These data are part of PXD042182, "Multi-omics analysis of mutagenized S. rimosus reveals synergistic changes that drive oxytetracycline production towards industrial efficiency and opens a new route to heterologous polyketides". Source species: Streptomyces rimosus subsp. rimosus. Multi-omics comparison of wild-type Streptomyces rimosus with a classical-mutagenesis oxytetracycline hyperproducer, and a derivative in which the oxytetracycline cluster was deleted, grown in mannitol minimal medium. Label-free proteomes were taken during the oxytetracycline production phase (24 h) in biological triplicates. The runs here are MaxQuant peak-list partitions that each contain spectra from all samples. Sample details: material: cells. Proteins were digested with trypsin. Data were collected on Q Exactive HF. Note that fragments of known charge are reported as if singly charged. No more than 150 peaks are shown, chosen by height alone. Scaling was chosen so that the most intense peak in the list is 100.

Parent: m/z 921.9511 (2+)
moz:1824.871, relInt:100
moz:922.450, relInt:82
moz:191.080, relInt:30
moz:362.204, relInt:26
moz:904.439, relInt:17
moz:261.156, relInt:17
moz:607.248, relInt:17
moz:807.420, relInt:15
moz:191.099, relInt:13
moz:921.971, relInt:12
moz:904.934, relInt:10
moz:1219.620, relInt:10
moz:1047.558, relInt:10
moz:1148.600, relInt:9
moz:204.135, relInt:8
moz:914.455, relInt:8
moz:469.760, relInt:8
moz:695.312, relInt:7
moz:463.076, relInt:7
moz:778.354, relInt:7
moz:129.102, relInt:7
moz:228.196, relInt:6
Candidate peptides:
* QTEQHATAQTTANVTGGK (prob. 0.90)
Error: +0.5 ppm
Explained intensity: 25%
Cleavages seen: 5 of 17
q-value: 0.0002
Protein: ScoMcrA-like SRA domain-containing protein (SRIMR7_19030, A0ABY3Z725)
Order taken from the database: Q1-H5, T7-V14, G17-K18
Matched peaks:
ion	m/z
y1-H2O	129.102
y2	204.135
y3	261.156
y4	362.204
b5-NH3	607.248
b6	695.312
b7-H2O	778.354
y12	1148.600
y13	1219.620